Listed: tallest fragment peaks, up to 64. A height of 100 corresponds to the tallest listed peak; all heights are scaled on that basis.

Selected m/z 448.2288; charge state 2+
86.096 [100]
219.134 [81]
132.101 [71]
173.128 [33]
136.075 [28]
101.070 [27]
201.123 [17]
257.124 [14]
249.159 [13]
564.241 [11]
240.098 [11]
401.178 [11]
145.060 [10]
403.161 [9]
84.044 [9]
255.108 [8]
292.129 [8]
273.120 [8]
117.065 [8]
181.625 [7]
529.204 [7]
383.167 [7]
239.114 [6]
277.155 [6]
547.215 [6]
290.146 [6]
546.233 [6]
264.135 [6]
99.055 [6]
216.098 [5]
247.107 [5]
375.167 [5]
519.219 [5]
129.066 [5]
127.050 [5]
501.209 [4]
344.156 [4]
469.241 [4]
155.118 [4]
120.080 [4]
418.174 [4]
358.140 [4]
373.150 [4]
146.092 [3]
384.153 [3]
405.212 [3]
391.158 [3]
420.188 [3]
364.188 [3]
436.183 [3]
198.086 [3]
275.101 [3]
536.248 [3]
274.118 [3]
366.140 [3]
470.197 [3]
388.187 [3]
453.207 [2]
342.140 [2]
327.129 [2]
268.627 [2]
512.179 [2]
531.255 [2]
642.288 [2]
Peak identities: {"y1 +L": 132.101, "y2 +S": 219.134, "b2 +GS": 145.060, "b3 +Q": 273.120, "b4 +Q": 401.178, "b5 +Y": 564.241, "y2-H2O": 201.123, "b2-H2O": 127.050, "b3-H2O": 255.108, "b4-H2O": 383.167, "b4-NH3": 384.153, "b5-H2O": 546.233, "b5-NH3": 547.215, "a2": 117.065, "a5": 536.248, "internal SQ-H2O": 198.086, "internal SQ": 216.098, "internal YI-CO": 249.159, "internal QQ": 257.124, "internal QY-CO": 264.135, "internal YI": 277.155, "internal QY": 292.129, "internal SQQ": 344.156, "internal YIS": 364.188, "internal QYI": 405.212, "internal QQY": 420.188, "Q-NH3 immonium": 84.044, "L/I immonium": 86.096, "Q immonium": 101.070, "Y immonium": 136.075}
Peptide: GSQQYISL
Conf.: firm, 99%
PTMs: none | Chemical formula: C39H62N10O14 | Cleavages seen: 6 of 7 | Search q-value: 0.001 | Observed mass: 894.443 Da

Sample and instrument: Origin (species): Arabidopsis thaliana. Conditions of this sample: genotype: DCS2 overexpression (YFP tag); treatment: immunoprecipitation bait DCS2 (YFP tag). Digestion was done with trypsin. The mass spectrometer used was Orbitrap Fusion, with HCD as the fragmentation method.